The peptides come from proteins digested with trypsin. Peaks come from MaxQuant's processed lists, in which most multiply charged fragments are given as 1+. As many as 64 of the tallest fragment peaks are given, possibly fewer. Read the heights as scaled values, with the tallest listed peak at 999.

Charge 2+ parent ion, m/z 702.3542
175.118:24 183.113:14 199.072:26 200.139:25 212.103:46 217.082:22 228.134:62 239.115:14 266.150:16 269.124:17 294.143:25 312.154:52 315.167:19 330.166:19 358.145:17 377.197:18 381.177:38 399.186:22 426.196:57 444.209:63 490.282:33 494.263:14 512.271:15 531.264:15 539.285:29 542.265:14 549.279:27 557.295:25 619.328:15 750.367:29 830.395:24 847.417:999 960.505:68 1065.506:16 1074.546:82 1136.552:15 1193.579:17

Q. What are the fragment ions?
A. 175.118 -> y1, 199.072 -> b2-H2O, 200.139 -> internal-LN-CO, 217.082 -> b2, 228.134 -> internal-LN, 312.154 -> b3-H2O, 315.167 -> internal-SLN, 330.166 -> b3, 358.145 -> internal-PME, 377.197 -> y3, 426.196 -> b4-H2O, 444.209 -> b4, 490.282 -> y4, 539.285 -> b5-H2O, 542.265 -> internal-PMELA, 557.295 -> b5, 619.328 -> y5, 750.367 -> y6, 830.395 -> y7-NH3, 847.417 -> y7, 960.505 -> y8, 1074.546 -> y9

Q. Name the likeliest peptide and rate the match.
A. ESLNIPMELAMR (99%)

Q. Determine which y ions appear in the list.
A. y1, y3, y4, y5, y6, y7, y8 and y9.

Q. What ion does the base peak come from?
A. That peak, m/z 847.417, is y7: the last 7 residues (PMELAMR), charge 1+.

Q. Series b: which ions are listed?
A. b2, b3, b4 and b5.

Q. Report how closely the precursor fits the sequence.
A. By calculation the m/z is 702.3547, which means an error of -0.7 ppm.